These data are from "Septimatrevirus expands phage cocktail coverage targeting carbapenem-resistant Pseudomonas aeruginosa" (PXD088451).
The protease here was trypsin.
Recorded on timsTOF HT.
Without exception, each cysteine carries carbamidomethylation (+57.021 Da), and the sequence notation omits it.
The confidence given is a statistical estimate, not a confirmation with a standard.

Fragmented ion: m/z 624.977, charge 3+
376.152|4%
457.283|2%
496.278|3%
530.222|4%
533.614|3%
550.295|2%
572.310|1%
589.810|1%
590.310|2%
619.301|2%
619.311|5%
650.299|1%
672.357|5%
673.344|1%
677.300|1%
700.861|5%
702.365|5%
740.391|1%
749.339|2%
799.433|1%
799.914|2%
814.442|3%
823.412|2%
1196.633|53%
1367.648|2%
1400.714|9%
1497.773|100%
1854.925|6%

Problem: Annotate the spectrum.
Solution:
457.283 → y4
572.310 → y5 +D
814.442 → y7 +IE
550.295 → y10(2+) +GDL
1196.633 → y11 +P
672.357 → y12(2+) +F
1400.714 → y13 +G
700.861 → y13(2+)
1497.773 → y14 +P
799.914 → y15(2+) +T
533.614 → y15(3+)
376.152 → b3 +[Gln->pyro-Glu]-QYT
530.222 → b5 +PG
677.300 → b6 +F
589.810 → y11-18(2+)
590.310 → y11-17(2+)
740.391 → y14-18(2+)
619.301 → precursor-17(3+)
496.278 → PGDLI internal

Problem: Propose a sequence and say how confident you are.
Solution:
* [Gln->pyro-Glu]-QYTPGFPGDLIEDGPKR (0.99)